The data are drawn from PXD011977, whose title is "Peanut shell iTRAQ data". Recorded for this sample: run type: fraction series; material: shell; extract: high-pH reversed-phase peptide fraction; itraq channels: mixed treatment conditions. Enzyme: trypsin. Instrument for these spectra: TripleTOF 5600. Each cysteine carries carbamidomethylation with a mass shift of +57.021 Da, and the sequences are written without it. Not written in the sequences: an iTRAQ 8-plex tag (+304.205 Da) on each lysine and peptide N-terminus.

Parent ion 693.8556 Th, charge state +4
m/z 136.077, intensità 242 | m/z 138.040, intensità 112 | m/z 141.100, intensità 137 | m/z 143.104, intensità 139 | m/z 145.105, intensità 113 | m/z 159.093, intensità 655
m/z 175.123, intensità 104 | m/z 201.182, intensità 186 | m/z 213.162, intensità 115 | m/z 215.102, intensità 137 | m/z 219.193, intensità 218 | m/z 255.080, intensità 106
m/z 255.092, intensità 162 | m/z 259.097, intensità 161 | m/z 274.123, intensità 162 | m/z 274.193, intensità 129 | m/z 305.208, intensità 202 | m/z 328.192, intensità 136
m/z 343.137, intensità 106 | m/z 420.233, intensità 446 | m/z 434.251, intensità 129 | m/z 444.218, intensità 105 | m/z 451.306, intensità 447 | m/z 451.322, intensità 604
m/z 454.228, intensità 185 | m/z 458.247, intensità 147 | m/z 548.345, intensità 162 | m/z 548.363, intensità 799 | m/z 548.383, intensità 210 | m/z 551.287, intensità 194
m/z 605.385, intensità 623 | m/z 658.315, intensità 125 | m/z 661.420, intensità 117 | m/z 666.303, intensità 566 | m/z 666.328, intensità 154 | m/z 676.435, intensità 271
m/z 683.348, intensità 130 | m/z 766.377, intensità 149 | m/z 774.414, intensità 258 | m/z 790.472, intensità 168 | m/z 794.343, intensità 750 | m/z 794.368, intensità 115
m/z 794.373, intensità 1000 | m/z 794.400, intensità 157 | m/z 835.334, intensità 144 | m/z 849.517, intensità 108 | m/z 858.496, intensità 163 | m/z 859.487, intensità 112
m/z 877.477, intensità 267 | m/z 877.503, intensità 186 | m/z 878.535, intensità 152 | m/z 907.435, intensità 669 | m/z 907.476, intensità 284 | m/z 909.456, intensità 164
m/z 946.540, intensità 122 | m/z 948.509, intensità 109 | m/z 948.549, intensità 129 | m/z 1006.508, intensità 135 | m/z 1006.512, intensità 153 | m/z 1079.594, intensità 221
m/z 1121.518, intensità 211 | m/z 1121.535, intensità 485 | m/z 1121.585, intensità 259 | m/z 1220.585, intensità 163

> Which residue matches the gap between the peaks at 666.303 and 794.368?
Observed difference: 128.065. Matching residue: glutamine (Q). Residue mass: 128.059.

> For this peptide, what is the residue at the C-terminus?
The residue is lysine (K).

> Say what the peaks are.
159.093 Imm-W | 213.162 int(LV) | 215.102 int(VD) | 420.233 b1 | 451.322 y1 | 548.363 y2 | 551.287 b2 | 605.385 y3 | 666.303 b3 | 676.435 y4 | 790.472 y5 | 794.368 b4 | 859.487 y6-18 | 877.503 y6 | 907.435 b5 | 948.549 y7 | 1006.512 b6 | 1079.594 y8 | 1121.535 b7

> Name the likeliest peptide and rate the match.
DMDQLVDVISSWMASNAGPK (prob. 0.99)